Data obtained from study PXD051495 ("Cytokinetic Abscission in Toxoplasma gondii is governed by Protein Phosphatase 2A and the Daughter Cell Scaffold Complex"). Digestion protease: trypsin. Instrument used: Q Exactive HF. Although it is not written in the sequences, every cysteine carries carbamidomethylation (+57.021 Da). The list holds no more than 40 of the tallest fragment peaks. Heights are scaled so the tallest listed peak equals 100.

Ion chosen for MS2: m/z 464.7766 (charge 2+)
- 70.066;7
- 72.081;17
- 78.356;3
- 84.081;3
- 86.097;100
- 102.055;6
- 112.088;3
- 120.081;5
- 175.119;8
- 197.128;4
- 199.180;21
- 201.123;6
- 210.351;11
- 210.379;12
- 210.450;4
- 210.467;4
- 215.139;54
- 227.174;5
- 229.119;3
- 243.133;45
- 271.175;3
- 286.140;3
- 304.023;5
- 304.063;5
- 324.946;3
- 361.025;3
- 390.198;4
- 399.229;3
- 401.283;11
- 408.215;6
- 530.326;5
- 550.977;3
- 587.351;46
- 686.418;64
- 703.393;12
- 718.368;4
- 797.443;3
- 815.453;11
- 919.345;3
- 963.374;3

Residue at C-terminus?
R, arginine.

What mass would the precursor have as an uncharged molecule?
Neutral mass: 927.539 Da; formula: (m/z − 1.00728) × 2.

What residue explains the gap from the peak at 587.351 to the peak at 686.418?
A difference of 99.067 is observed; it matches valine (V), residue mass 99.068.

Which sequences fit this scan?
1) LEVGEIIR, 99%

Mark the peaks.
[(86.097, "Imm-L/I"), (686.418, "y6"), (215.139, "a2"), (587.351, "y5"), (243.133, "b2"), (199.180, "II-CO internal"), (72.081, "Imm-V"), (401.283, "y3"), (815.453, "y7"), (175.119, "y1"), (201.123, "EV-CO internal"), (102.055, "Imm-E"), (227.174, "II internal"), (530.326, "y4"), (229.119, "EV internal"), (399.229, "b4"), (271.175, "y2-NH3"), (286.140, "EVG internal"), (797.443, "y7-H2O"), (112.088, "Imm-R-NH3")]

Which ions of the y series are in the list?
y1, y3, y4, y5, y6 and y7.

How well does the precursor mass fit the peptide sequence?
The calculated m/z is 464.7767, so the error is -0.3 ppm.